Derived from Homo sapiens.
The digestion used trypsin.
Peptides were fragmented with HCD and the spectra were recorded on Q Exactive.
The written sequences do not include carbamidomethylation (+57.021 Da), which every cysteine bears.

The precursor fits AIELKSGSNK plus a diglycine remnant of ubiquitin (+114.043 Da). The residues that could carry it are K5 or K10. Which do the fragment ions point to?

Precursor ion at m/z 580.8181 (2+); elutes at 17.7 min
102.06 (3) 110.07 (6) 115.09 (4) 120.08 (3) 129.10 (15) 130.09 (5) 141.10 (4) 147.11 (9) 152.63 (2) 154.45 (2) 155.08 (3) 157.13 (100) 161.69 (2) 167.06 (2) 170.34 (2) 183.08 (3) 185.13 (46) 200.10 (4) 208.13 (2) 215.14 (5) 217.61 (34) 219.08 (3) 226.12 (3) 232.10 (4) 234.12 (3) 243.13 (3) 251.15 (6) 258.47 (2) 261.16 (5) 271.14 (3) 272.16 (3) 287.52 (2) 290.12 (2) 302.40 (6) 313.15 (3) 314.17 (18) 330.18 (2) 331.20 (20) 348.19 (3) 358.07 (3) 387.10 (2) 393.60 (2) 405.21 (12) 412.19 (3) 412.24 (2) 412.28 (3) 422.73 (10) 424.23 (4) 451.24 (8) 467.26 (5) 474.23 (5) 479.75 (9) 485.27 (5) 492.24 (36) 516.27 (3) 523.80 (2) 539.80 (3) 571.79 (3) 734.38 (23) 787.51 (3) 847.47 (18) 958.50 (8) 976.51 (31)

K5, not K10, is consistent with y1 at 147.11, y4 at 405.21 and y5 at 492.24. The peptide is AIELK(gg)SGSNK, with the modification on K5.

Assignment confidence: 99%
Fragment matches:
102.06,imm. E
129.10,y1-H2O
130.09,y1-NH3
147.11,y1
157.13,a2
185.13,b2
215.14,internal IE-CO
243.13,internal IE
261.16,y2
314.17,b3
330.18,y3-H2O
348.19,y3
405.21,y4
424.23,y7++
467.26,internal ELK(gg)-H2O
474.23,y5-H2O
479.75,y8-H2O++
485.27,internal ELK(gg)
492.24,y5
734.38,y6
847.47,y7
958.50,y8-H2O
976.51,y8